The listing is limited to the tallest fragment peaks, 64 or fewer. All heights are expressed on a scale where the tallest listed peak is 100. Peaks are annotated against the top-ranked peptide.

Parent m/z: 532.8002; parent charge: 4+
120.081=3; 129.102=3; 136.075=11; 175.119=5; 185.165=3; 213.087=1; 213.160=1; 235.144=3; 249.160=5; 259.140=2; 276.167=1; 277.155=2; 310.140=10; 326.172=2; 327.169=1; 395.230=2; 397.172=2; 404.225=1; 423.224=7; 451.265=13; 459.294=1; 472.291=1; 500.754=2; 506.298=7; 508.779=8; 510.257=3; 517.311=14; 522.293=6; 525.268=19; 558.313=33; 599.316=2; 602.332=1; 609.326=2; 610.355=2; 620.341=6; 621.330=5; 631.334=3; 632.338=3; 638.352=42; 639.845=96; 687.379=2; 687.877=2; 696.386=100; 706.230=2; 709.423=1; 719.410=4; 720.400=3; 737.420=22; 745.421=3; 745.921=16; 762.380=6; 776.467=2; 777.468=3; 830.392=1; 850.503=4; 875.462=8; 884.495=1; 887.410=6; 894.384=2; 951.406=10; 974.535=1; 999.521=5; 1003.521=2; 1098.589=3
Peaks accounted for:
y1: 175.119
y2: 276.167
y3: 404.225
y4: 517.311
y5: 632.338
y6: 745.421
y7(2+): 451.265
y8(2+): 508.779
y9(2+): 558.313
y10(2+): 639.845
y11(2+): 696.386
y12(2+): 745.921
b5: 525.268
b6: 638.352
b7: 737.420
b8: 850.503
y2-NH3: 259.140
y7-NH3: 884.495
y8-NH3: 999.521
y9-NH3: 1098.589
y10-NH3(2+): 631.334
y11-H2O(2+): 687.379
y11-NH3(2+): 687.877
b6-H2O: 620.341
b6-NH3: 621.330
b7-H2O: 719.410
b7-NH3: 720.400
a6: 610.355
a7: 709.423
IV-CO internal: 185.165
PD internal: 213.087
IV internal: 213.160
LY-CO internal: 249.160
LY internal: 277.155
PPD internal: 310.140
PDI internal: 326.172
SPPD internal: 397.172
PPDI internal: 423.224
PPDIV internal: 522.293
Imm-Y: 136.075
Peptide: KSPPDIVLYVDRLDLQTR (confidence 0.99)
Modified residues: none | Molecular formula: C95H158N26O29 | Matched intensity: 87% | Backbone bonds with an ion: 13 of 17

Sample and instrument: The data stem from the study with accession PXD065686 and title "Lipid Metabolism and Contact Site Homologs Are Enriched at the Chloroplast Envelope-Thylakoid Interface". The sample material stems from Lathyrus oleraceus. The sample: material: chloroplast membrane fraction; extract: sucrose gradient membrane fraction, in-gel tryptic digest. Peptides were generated by digestion with trypsin. These spectra were measured on Orbitrap Eclipse.